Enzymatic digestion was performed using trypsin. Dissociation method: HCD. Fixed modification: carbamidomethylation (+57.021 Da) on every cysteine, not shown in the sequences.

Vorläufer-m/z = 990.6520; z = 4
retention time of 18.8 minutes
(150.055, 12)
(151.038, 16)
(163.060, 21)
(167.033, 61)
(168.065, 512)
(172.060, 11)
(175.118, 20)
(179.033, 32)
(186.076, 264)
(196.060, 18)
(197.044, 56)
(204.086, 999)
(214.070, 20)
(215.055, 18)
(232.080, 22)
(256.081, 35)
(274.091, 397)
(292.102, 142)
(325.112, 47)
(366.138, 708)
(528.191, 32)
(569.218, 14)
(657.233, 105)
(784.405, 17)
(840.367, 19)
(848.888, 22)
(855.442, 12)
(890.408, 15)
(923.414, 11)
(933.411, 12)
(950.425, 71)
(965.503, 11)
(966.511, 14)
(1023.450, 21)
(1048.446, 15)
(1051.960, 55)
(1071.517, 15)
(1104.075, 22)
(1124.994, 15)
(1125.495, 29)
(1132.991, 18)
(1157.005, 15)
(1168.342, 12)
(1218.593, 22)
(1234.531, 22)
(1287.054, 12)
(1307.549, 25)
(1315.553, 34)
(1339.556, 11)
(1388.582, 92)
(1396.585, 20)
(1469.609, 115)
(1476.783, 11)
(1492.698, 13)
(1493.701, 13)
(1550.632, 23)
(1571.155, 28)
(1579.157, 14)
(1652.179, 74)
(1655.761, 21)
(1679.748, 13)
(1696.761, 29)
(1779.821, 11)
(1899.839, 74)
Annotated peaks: y1 at 175.118, y8 at 855.442, y10 at 1071.517, oxonium HexNAc-2H2O at 168.065, oxonium HexNAc-H2O at 186.076, oxonium HexNAc at 204.086, oxonium NeuAc-H2O at 274.091, oxonium NeuAc at 292.102, oxonium HexHexNAc at 366.138, oxonium Hex2HexNAc at 528.191, oxonium HexHexNAcNeuAc at 657.233, Y0++ at 848.888, Y1++ at 950.425, Y1+Fuc++ at 1023.450, Y2++ at 1051.960, Y2+Fuc++ at 1124.994, Y3++ at 1132.991, Y0 at 1696.761, Y1 at 1899.839, Y2+Fuc++ isotope at 1125.495
Rank 1: GYYN[+2262.8143]QSEGGSHTIQR (prob. 0.90)
Modified residues: an N-glycan of composition HexNAc5Hex5Fuc1NeuAc1 on N4; Chemical formula: C158H247N29O88; Monoisotopic mass: 3958.5744 Da; Mass error: +1.1 ppm; Share of listed intensity explained: 76%; Backbone bonds with an ion: 3 of 14; Precursor neutral mass: 3958.579 Da